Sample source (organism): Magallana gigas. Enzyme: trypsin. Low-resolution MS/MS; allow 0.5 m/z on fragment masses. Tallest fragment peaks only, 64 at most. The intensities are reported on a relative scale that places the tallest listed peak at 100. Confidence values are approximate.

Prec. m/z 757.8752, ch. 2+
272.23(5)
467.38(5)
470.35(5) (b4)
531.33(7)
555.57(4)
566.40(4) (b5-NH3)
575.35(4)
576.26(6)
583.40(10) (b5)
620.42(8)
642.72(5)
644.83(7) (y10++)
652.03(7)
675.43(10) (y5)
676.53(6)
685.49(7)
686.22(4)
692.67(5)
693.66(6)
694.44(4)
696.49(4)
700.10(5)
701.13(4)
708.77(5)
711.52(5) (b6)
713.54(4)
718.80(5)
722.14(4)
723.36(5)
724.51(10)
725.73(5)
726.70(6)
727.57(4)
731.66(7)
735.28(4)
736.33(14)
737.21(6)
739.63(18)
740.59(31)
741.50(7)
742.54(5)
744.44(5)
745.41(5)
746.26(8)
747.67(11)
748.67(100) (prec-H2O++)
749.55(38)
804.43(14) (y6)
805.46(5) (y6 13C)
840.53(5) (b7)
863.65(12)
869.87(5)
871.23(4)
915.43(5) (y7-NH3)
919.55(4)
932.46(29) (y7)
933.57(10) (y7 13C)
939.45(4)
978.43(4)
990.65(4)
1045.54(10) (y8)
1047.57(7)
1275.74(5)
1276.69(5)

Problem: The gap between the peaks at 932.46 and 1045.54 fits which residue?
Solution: Between the peaks lies a gap of 113.08, matching leucine or isoleucine (L/I), for which the residue mass is 113.08.

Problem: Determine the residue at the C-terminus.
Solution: R = arginine.

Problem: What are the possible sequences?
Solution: LLDQIQENEQER
Confidence: firm, 99%

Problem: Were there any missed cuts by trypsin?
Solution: Missed cleavages: none.

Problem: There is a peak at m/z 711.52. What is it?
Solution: m/z: 711.52 | Ion: b6 | Description: the first 6 residues (LLDQIQ), charge 1+